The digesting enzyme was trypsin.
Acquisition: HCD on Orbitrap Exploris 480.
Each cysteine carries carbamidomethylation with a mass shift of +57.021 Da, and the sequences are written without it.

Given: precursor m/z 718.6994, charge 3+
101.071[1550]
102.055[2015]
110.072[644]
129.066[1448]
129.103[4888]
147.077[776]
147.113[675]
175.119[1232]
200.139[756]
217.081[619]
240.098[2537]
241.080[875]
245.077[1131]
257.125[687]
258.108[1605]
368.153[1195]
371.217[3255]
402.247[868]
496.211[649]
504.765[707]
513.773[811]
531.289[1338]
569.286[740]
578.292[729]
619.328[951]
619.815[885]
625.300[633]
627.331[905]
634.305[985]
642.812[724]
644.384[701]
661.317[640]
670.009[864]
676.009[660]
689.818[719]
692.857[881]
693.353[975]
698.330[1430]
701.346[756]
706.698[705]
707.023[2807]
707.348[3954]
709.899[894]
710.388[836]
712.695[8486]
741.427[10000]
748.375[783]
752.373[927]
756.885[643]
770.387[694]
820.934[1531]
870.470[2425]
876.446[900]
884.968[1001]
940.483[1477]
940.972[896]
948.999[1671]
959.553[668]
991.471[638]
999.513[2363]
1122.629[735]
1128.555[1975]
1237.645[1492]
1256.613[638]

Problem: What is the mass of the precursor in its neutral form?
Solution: First m/z − 1.00728, then × 3: 2153.076 Da.

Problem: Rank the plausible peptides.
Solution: EQQQKQKQEEEPLEVQR, probability 99%

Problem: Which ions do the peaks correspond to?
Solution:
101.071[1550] [Q immonium]
102.055[2015] [a(1)+]
110.072[644] [n/a]
129.066[1448] [n/a]
129.103[4888] [n/a]
147.077[776] [n/a]
147.113[675] [n/a]
175.119[1232] [y(1)+]
200.139[756] [n/a]
217.081[619] [n/a]
240.098[2537] [b(2)-H2O+]
241.080[875] [b(2)-NH3+]
245.077[1131] [n/a]
257.125[687] [int. QQ]
258.108[1605] [b(2)+]
368.153[1195] [b(3)-H2O+]
371.217[3255] [y(6)++]
402.247[868] [y(3)+]
496.211[649] [b(4)-H2O+]
504.765[707] [b(8)-H2O++]
513.773[811] [b(8)++]
531.289[1338] [y(4)+]
569.286[740] [b(9)-H2O++]
578.292[729] [b(9)++]
619.328[951] [n/a]
619.815[885] [n/a]
625.300[633] [b(5)-NH3+]
627.331[905] [n/a]
634.305[985] [b(10)-NH3++]
642.812[724] [b(10)++]
644.384[701] [n/a]
661.317[640] [n/a]
670.009[864] [n/a]
676.009[660] [n/a]
689.818[719] [n/a]
692.857[881] [y(11)++]
693.353[975] [y(11)++ isotope]
698.330[1430] [b(11)-H2O++]
701.346[756] [n/a]
706.698[705] [n/a]
707.023[2807] [n/a]
707.348[3954] [n/a]
709.899[894] [n/a]
710.388[836] [n/a]
712.695[8486] [prec-H2O+++]
741.427[10000] [y(6)+]
748.375[783] [y(12)-NH3++]
752.373[927] [b(6)-H2O+]
756.885[643] [y(12)++]
770.387[694] [b(6)+]
820.934[1531] [y(13)++]
870.470[2425] [y(7)+]
876.446[900] [y(14)-NH3++]
884.968[1001] [y(14)++]
940.483[1477] [y(15)-NH3++]
940.972[896] [n/a]
948.999[1671] [y(15)++]
959.553[668] [n/a]
991.471[638] [n/a]
999.513[2363] [y(8)+]
1122.629[735] [n/a]
1128.555[1975] [y(9)+]
1237.645[1492] [n/a]
1256.613[638] [y(10)+]

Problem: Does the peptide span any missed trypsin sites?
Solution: 2 altogether: after K5 and K7.

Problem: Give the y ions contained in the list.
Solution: y1, y3, y4, y6, y7, y8, y9, y10, y11, y12, y13, y14 and y15.